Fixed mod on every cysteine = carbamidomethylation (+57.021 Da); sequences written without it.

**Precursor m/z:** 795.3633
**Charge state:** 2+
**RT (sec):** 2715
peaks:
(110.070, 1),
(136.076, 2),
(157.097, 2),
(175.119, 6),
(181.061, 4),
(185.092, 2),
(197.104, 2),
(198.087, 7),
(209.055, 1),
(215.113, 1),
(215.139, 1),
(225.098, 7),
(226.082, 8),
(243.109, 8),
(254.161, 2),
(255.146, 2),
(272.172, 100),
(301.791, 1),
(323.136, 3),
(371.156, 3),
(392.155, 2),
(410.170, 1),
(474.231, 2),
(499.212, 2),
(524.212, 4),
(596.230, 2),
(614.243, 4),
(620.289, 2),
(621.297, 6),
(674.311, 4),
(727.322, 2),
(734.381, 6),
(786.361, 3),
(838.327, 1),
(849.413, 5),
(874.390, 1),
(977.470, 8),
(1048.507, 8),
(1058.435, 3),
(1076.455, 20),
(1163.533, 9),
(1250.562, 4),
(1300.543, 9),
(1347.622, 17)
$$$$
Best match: QNPSN(+0.98)AQDLFSDPR
Estimated probability: 99%
Mods: deamidation on N5
Chemical formula: C66H100N20O26
Calculated mass: 1588.7118 Da
Explained intensity: 83%
Bond coverage: 11 of 13
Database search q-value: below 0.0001
Protein match: STI1 domain-containing protein (SMACR_01394, A0A8S8ZUE7)
Residues: 168-181
Organism: Sordaria macrospora
Order taken from the database: Q1-N2, S11-D12
Matched peaks: 272.172 (y2); 1347.622 (y12); 1300.543 (b12-H2O); 1163.533 (y10); 1048.507 (y9); 977.470 (y8); 226.082 (b2-NH3); 243.109 (b2); 225.098 (b2-H2O); 175.119 (y1); 734.381 (y6); 621.297 (y5); 849.413 (y7); 1250.562 (y11); 674.311 (y12++); 614.243 (int PSN(+0.98)AQD); 524.212 (b5-H2O); 786.361 (precursor-H2O++); 323.136 (b3-NH3); 371.156 (int PSN(+0.98)A); 255.146 (y2-NH3); 596.230 (b6-NH3); 157.097 (int PS-CO); 499.212 (int PSN(+0.98)AQ); 474.231 (y4); 185.092 (int PS); 254.161 (y2-H2O); 838.327 (b8-H2O); 410.170 (b4-NH3); 215.113 (a2)

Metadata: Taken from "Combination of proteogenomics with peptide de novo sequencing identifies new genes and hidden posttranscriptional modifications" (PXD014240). The sample analysed here came from Sordaria macrospora. The protease here was trypsin.